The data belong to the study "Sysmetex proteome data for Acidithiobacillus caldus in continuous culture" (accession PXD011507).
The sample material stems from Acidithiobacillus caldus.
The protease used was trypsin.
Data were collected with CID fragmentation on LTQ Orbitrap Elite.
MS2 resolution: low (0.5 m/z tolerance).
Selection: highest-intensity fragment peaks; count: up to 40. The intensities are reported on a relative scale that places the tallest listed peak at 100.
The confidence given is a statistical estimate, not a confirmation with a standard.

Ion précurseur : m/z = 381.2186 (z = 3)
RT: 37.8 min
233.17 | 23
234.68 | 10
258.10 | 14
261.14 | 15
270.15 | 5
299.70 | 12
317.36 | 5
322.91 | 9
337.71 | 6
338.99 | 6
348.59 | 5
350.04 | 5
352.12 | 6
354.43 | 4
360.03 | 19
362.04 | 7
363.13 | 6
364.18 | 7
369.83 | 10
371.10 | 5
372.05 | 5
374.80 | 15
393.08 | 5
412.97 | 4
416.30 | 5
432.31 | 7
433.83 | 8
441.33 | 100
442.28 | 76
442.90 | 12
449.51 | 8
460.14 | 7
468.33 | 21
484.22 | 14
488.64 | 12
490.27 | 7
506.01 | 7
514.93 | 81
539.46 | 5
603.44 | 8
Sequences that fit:
1. IFGTALAPSHK (very strong)
Calculated mass: 1140.6291 Da; Intensity explained: 48%; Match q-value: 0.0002; Protein: Outer membrane protein assembly factor BamC (BAE27_00715, A0A1E7YVW8); Species: Acidithiobacillus caldus; Measured neutral mass: 1140.634 Da; Stretches of unproven order: T4-A5, S9-K11
Peak labels:
y3: 371.10
y4: 468.33
y4²⁺: 234.68
y5: 539.46
y8²⁺: 412.97
y9²⁺: 441.33
y10²⁺: 514.93
b2: 261.14
b5: 490.27
b6: 603.44
a2: 233.17